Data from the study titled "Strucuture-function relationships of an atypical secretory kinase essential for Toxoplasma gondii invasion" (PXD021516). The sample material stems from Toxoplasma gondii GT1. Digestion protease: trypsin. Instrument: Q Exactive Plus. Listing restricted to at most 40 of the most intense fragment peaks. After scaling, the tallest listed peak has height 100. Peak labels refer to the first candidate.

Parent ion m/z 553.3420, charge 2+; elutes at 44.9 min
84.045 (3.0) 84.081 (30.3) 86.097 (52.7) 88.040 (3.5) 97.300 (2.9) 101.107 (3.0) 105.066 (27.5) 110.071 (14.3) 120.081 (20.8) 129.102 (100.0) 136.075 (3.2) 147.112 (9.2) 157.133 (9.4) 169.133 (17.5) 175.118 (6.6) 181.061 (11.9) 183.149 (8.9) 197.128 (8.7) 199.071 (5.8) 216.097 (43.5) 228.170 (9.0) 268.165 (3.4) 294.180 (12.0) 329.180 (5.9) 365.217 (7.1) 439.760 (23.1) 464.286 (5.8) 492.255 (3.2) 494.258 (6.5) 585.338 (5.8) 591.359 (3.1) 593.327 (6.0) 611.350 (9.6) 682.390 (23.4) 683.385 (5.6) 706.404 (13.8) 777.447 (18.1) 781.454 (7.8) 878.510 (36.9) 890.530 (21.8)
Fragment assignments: 147.112 y1 +K; 294.180 y2 +F; 464.286 y4 +GL; 611.350 y5 +F; 682.390 y6 +A; 781.454 y7 +V; 878.510 y8 +P; 439.760 y8++; 228.170 b2 +KV; 129.102 y1-H2O; 101.107 a1; 268.165 internal-PVA; 585.338 internal-PVAFGL; 84.081 imm. K-NH3; 86.097 imm. L/I; 120.081 imm. F
Proposed peptide: KVPVAFGLFK
Certainty: near certain
Modifications: none; Calculated mass: 1104.6696 Da; Explained intensity: 58%; Backbone bonds with an ion: 7 of 9; Protein match: EF-1 guanine nucleotide exchange domain-containing protein (TGGT1_219140, A0A125YHV0); Protein's organism: Toxoplasma gondii; Measured neutral mass: 1104.669 Da